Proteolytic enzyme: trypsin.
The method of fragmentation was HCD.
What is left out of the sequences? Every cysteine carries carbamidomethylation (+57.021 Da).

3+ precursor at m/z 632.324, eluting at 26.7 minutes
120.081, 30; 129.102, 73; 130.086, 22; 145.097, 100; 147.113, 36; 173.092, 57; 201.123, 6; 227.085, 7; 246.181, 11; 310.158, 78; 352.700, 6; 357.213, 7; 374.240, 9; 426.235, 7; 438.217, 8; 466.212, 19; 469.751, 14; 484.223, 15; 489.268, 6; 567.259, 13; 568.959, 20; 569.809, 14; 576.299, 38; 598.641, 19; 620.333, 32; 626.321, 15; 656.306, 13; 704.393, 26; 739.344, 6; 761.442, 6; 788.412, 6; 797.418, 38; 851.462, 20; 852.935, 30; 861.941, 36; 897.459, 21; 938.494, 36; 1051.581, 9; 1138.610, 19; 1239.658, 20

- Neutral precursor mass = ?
  1893.950 Da. Working: subtract the proton mass 1.00728 from the m/z, then multiply by 3.

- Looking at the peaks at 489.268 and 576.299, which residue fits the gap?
  The difference is 87.031, which corresponds to serine (S), residue mass 87.032.

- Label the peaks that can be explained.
  m/z 147.113: y1 +K
m/z 246.181: y2 +V
m/z 374.240: y3 +Q
m/z 489.268: y4 +D
m/z 576.299: y5 +S
m/z 704.393: y6 +K
m/z 352.700: y6^2
m/z 851.462: y7 +F
m/z 426.235: y7^2
m/z 938.494: y8 +S
m/z 469.751: y8^2
m/z 1051.581: y9 +L
m/z 1138.610: y10 +S
m/z 569.809: y10^2
m/z 1239.658: y11 +T
m/z 620.333: y11^2
m/z 797.418: y12^2 +K(bio)
m/z 861.941: y13^2 +E
m/z 897.459: y14^2 +A
m/z 598.641: y14^3
m/z 173.092: b2 +TA
m/z 656.306: b4 +EK(bio)
m/z 129.102: y1-H2O
m/z 130.086: y1-NH3
m/z 357.213: y3-NH3
m/z 788.412: y12-H2O^2
m/z 852.935: y13-H2O^2
m/z 739.344: b5-H2O
m/z 145.097: a2
m/z 626.321: precursor-H2O^3
m/z 201.123: int(SL)
m/z 466.212: int(EK(bio)-H2O)
m/z 484.223: int(EK(bio))
m/z 120.081: Imm-F

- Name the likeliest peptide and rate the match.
  TAEK(bio)TSLSFKSDQVK (0.90)